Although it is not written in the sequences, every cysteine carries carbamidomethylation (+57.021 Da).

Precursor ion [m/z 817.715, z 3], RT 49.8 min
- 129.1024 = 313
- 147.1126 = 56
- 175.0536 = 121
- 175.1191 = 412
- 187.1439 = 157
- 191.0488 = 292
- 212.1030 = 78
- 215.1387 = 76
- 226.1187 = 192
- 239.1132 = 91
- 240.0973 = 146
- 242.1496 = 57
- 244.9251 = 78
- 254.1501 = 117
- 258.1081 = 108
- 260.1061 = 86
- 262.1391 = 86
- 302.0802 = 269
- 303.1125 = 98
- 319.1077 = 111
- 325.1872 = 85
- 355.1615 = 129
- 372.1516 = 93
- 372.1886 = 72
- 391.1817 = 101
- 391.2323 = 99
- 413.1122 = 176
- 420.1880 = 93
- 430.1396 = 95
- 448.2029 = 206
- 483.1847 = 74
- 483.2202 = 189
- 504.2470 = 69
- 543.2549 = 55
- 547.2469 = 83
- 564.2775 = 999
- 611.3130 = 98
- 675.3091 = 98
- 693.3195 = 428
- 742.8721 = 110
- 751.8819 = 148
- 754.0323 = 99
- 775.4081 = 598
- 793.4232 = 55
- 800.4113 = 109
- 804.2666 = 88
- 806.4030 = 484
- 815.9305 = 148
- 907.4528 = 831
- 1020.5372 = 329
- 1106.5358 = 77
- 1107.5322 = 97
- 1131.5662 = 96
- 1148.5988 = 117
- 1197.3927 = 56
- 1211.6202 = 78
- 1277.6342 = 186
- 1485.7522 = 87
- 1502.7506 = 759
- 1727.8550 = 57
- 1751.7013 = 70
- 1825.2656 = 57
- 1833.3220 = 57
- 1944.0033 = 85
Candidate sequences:
1) (carb)-M(ox)QQENMKPQEQLTLEPYER	moderate
2) (carb)-MQQENM(ox)KPQEQLTLEPYER	very low
The doubt is over which residue is modified.
Source protein: rRNA 2'-O-methyltransferase fibrillarin (FBL, P22087)
Position in protein: 286-304
Taxon: Homo sapiens
Precursor neutral mass: 2450.123 Da
Peak assignments, assuming the first:
175.1191	y1
187.1439	internal LT-CO
191.0488	b1
215.1387	internal LT
226.1187	internal PQ
240.0973	internal QE-H2O
242.1496	internal QL
258.1081	internal QE
302.0802	b2-NH3
319.1077	b2
355.1615	internal PQE
372.1516	internal QEN
430.1396	b3-NH3
483.2202	internal PQEQ
547.2469	y4-NH3
564.2775	y4
675.3091	y5-H2O
693.3195	y5
742.8721	y12-H2O++
751.8819	y12++
804.2666	b6-NH3
806.4030	y6
815.9305	y13++
907.4528	y7
1020.5372	y8
1131.5662	y9-NH3
1148.5988	y9
1277.6342	y10
1502.7506	y12

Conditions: The specimen is from Homo sapiens. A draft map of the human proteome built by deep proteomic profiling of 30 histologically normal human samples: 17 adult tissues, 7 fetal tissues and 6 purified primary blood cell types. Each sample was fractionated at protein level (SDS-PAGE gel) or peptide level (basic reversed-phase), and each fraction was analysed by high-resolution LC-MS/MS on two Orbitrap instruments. Conditions of this sample: clinical group: histologically normal; time: adult; material: CD4+ T cells; extract: basic reversed-phase peptide fractionation; method: basic reversed-phase fractionation, LTQ Orbitrap Elite; fraction: 17. The sample was digested using trypsin. Note that fragmentation was by HCD.